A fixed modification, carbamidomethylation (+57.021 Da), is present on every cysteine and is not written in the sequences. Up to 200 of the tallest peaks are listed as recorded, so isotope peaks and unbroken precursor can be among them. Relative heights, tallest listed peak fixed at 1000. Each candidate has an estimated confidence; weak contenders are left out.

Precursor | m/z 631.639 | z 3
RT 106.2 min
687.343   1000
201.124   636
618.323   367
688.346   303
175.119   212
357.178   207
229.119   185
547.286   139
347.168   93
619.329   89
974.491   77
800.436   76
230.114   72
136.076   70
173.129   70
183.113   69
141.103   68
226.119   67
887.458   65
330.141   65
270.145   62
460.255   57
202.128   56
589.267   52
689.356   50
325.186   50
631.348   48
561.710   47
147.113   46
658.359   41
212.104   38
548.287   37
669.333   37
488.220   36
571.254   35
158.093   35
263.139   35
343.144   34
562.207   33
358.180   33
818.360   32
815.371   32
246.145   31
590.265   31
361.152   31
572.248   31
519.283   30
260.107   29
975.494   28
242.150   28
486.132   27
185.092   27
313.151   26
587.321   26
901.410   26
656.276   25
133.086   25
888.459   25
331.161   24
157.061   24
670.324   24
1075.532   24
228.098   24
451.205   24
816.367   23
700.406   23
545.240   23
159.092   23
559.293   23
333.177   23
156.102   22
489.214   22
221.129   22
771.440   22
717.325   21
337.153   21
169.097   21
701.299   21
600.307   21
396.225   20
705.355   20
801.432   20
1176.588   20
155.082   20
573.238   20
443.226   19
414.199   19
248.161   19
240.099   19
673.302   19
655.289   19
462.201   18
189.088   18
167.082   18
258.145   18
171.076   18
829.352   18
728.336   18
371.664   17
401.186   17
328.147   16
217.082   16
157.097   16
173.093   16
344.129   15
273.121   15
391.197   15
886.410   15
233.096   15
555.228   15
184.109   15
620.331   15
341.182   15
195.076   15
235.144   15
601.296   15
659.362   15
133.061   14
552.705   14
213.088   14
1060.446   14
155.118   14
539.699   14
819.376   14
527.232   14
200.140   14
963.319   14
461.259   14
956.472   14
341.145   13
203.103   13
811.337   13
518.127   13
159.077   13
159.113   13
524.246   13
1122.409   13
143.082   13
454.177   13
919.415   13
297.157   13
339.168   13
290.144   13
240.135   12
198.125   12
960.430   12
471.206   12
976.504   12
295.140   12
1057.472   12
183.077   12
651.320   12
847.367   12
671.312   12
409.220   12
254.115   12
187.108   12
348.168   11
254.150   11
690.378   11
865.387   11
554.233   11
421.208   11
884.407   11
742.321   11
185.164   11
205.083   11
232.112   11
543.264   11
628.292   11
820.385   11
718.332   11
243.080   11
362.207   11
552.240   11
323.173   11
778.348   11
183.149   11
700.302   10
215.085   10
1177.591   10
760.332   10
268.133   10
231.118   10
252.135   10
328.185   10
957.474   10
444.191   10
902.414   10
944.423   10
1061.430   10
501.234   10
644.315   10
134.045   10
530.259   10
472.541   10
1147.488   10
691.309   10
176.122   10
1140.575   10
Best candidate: DIQMTQSPSTLSASVGDR
Conf.: 90%
PTMs: none
Formula: C76H129N23O31S
Matched intensity: 30%
Backbone bonds with an ion: 9 of 17
Precursor neutral mass: 1891.895 Da
Residues whose order the peaks leave open: D1-I2, S7-P8, S9-V15
Fragment matches: 158.093 -> y1-NH3; 175.119 -> y1; 176.122 -> y1 isotope; 201.124 -> a2; 202.128 -> a2 isotope; 229.119 -> b2; 240.135 -> int. ASV-H2O; 258.145 -> int. ASV; 273.121 -> y2-NH3; 290.144 -> y2; 295.140 -> int. QSP-H2O; 313.151 -> int. QSP; 330.141 -> y3-NH3; 339.168 -> b3-H2O; 343.144 -> int. QMT-H2O; 347.168 -> y3; 348.168 -> y3 isotope; 357.178 -> b3; 358.180 -> b3 isotope; 361.152 -> int. QMT; 414.199 -> int. TQSP; 488.220 -> b4; 489.214 -> int. QMTQ; 571.254 -> b5-H2O; 589.267 -> b5; 590.265 -> b5 isotope; 644.315 -> y13-NH3++; 700.302 -> b6-NH3; 717.325 -> b6; 718.332 -> b6 isotope; 887.458 -> y9-H2O; 888.459 -> y9-H2O isotope; 901.410 -> b8; 902.414 -> b8 isotope; 974.491 -> y10-H2O; 975.494 -> y10-H2O isotope; 976.504 -> y10-H2O 2nd isotope; 1176.588 -> y12; 1177.591 -> y12 isotope

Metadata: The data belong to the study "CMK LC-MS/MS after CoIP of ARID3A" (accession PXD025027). The sample originates from Homo sapiens. Experimental condition: strain: CMK; health: myeloid leukemia of Down syndrome (cell line); extract: anti-ARID3A pull-down. Proteolysis was carried out with trypsin. Mass spectrometer Q Exactive HF, fragmentation HCD.